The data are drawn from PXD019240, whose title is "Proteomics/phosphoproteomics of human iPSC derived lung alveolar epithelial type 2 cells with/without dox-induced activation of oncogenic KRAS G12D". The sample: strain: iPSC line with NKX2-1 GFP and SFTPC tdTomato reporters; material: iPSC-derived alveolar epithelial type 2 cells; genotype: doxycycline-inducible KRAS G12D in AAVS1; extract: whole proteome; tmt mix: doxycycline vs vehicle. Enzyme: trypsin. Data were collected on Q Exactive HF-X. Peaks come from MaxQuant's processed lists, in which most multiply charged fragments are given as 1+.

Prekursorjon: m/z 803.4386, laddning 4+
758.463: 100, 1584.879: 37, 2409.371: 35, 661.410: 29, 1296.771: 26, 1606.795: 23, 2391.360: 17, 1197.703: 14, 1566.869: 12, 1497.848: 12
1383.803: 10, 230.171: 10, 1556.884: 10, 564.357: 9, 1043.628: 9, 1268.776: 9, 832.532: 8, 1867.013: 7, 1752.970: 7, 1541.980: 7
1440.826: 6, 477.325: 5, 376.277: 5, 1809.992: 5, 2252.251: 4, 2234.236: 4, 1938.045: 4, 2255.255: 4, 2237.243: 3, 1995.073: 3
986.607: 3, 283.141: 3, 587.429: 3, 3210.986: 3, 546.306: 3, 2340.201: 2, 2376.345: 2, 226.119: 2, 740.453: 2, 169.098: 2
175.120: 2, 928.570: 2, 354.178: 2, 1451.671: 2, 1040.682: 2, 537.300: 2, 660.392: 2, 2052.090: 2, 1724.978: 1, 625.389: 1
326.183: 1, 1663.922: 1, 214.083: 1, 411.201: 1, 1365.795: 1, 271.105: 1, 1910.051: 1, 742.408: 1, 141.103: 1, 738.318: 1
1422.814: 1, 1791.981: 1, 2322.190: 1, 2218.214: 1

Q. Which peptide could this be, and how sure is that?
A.
* (tmt)-K(tmt)TGSPGGPGVSGGSPAGGAGGGSSGLPPSTK(tmt)	0.99

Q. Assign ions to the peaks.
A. 758.46 [y5], 1584.88 [b14], 661.41 [y4], 1296.77 [b10], 1197.70 [b9], 1566.87 [b14-H2O], 1497.85 [b13], 1383.80 [b11], 230.17 [cleaved tag], 1556.88 [a14], 564.36 [y3], 1043.63 [b7], 1268.78 [a10], 832.53 [b4], 1867.01 [b18], 1752.97 [b16], 1440.83 [b12], 477.33 [y2], 376.28 [y1], 1809.99 [b17], 1938.05 [b19], 1995.07 [b20], 986.61 [b6], 283.14 [int(PAGG)], 587.43 [b1], 2340.20 [b25], 226.12 [int(PAG)], 740.45 [y5-H2O], 169.10 [int(PA)], 928.57 [y7], 354.18 [int(PAGGA)], 2052.09 [b21], 1724.98 [a16], 1663.92 [b15-H2O], 411.20 [int(PAGGAG)], 1365.80 [b11-H2O], 1910.05 [a19], 141.10 [int(PA-CO)], 1422.81 [b12-H2O], 1791.98 [b17-H2O], 2322.19 [b25-H2O]

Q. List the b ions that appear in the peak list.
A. b1, b4, b6, b7, b9, b10, b11, b12, b13, b14, b16, b17, b18, b19, b20, b21 and b25.

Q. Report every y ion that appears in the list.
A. y1, y2, y3, y4, y5 and y7.

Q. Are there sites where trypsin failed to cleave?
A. 1, namely after K1.